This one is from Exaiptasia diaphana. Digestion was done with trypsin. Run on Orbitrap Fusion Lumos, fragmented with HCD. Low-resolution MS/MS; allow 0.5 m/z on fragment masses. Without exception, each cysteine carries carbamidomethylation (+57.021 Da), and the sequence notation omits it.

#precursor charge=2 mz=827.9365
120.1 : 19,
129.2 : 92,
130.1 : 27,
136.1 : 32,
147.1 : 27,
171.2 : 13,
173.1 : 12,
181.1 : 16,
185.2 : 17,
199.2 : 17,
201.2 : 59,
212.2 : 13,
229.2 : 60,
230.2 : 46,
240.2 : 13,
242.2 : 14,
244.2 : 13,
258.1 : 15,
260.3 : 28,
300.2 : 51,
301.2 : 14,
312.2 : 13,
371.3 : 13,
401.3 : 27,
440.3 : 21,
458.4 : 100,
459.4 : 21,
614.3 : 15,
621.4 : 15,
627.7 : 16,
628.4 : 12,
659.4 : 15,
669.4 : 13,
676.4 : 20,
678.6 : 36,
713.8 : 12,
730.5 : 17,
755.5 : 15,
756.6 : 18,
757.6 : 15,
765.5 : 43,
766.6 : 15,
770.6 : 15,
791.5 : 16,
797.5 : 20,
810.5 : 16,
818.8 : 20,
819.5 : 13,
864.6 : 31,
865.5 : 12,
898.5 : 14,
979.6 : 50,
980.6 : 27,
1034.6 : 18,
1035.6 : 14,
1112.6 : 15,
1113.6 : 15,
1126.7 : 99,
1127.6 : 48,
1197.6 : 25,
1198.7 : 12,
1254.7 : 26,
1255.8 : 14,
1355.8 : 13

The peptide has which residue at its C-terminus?
K, lysine.

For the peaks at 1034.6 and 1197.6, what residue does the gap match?
It works out to 163.0, which fits tyrosine (Y) (residue mass 163.1).

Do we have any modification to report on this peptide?
No, there is none to report.

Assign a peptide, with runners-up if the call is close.
DLATKFDVSGYPTIK 0.99

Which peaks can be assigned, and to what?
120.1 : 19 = F immonium,
129.2 : 92 = y1-H2O,
130.1 : 27 = ?,
136.1 : 32 = Y immonium,
147.1 : 27 = y1,
171.2 : 13 = ?,
173.1 : 12 = ?,
181.1 : 16 = ?,
185.2 : 17 = ?,
199.2 : 17 = ?,
201.2 : 59 = a2,
212.2 : 13 = ?,
229.2 : 60 = b2,
230.2 : 46 = ?,
240.2 : 13 = ?,
242.2 : 14 = y2-H2O,
244.2 : 13 = ?,
258.1 : 15 = ?,
260.3 : 28 = y2,
300.2 : 51 = b3,
301.2 : 14 = ?,
312.2 : 13 = ?,
371.3 : 13 = ?,
401.3 : 27 = b4,
440.3 : 21 = y4-H2O,
458.4 : 100 = y4,
459.4 : 21 = y4 iso1,
614.3 : 15 = ?,
621.4 : 15 = y5,
627.7 : 16 = ?,
628.4 : 12 = ?,
659.4 : 15 = b6-NH3,
669.4 : 13 = ?,
676.4 : 20 = b6,
678.6 : 36 = y6 or y12 2+,
713.8 : 12 = ?,
730.5 : 17 = ?,
755.5 : 15 = ?,
756.6 : 18 = ?,
757.6 : 15 = ?,
765.5 : 43 = y7,
766.6 : 15 = y7 iso1,
770.6 : 15 = y14 2+,
791.5 : 16 = b7,
797.5 : 20 = ?,
810.5 : 16 = ?,
818.8 : 20 = ?,
819.5 : 13 = ?,
864.6 : 31 = y8,
865.5 : 12 = y8 iso1,
898.5 : 14 = ?,
979.6 : 50 = y9,
980.6 : 27 = y9 iso1,
1034.6 : 18 = b10,
1035.6 : 14 = b10 iso1,
1112.6 : 15 = ?,
1113.6 : 15 = ?,
1126.7 : 99 = y10,
1127.6 : 48 = y10 iso1,
1197.6 : 25 = b11,
1198.7 : 12 = b11 iso1,
1254.7 : 26 = y11,
1255.8 : 14 = y11 iso1,
1355.8 : 13 = y12

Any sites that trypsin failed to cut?
Missed cleavages: 1; C-terminal to K5.

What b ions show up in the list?
b2, b3, b4, b6, b7, b10 and b11.